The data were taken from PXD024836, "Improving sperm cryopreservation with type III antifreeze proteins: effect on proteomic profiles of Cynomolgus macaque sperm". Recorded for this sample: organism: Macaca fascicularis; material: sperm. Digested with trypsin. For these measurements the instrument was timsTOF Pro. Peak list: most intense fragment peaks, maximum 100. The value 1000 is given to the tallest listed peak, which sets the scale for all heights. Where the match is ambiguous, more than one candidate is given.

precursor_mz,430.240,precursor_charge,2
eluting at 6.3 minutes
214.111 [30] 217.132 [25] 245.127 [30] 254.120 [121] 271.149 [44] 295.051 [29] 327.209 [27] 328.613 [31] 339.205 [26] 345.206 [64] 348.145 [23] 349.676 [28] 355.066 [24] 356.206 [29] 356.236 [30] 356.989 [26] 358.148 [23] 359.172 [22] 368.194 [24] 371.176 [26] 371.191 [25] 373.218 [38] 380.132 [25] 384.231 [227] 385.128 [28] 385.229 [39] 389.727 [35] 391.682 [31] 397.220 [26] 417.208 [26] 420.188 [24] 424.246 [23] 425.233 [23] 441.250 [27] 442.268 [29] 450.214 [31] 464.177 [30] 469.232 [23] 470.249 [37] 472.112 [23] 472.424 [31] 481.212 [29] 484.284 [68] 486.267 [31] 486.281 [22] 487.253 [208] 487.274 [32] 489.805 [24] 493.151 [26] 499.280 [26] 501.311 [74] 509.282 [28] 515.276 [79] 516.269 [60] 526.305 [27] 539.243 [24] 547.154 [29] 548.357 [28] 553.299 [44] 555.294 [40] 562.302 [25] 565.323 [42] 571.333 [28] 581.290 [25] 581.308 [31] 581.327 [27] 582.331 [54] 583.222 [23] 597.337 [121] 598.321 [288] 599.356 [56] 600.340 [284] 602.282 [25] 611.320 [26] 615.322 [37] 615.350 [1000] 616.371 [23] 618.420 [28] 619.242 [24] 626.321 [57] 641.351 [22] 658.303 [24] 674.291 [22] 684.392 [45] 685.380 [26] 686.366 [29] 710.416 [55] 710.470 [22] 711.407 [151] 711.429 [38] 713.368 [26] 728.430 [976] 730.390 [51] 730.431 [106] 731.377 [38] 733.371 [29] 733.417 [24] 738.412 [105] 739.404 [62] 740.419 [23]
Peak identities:
345.206	y3
501.311	y4
615.350	y5
728.430	y6
245.127	b2
359.172	b3
515.276	b4
713.368	b6
484.284	y4-NH3
597.337	y5-H2O
598.321	y5-NH3
710.416	y6-H2O
711.407	y6-NH3
356.206	y6-NH3^2+
217.132	a2
487.274	a4
271.149	NR internal
384.231	LNR internal
Candidate: MLNRPTK
Match probability: 95%
Not ruled out: none
Mods: none; Molecular formula: C36H66N12O10S; Bond coverage: 5 of 6; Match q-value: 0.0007; Cleavage: one end was not made by the enzyme